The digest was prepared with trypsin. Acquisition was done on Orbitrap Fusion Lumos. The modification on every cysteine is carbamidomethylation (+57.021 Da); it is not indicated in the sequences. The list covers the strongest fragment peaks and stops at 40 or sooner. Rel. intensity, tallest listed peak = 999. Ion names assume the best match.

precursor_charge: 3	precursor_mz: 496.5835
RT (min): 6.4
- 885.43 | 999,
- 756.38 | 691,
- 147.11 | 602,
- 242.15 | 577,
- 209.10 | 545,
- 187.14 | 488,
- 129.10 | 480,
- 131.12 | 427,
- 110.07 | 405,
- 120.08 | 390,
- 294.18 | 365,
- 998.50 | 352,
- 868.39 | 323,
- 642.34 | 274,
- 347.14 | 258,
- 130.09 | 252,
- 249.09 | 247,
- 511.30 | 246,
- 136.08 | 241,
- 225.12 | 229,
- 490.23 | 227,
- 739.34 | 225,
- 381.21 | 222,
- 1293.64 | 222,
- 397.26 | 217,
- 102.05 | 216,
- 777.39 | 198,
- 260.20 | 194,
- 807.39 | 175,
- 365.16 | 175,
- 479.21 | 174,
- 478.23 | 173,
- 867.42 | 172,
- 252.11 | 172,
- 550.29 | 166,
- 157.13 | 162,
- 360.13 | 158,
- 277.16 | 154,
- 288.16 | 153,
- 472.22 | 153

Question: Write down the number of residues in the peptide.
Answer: 12 residues in total.

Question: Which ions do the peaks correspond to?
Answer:
y1 147.11
y2 260.20
y3 397.26
y4 511.30
y5 642.34
y6 756.38
y7 885.43
y8 998.50
b2 242.15
b4 490.23
y1-H2O 129.10
y1-NH3 130.09
y7-H2O 867.42
y7-NH3 868.39
b2-NH3 225.12
b4-H2O 472.22
internal M(+15.99)T 249.09
internal NH 252.11
immonium E 102.05
immonium H 110.07

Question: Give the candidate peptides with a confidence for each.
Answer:
- LQM(+15.99)TIENMNHLK	99%

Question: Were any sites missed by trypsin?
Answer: There are none.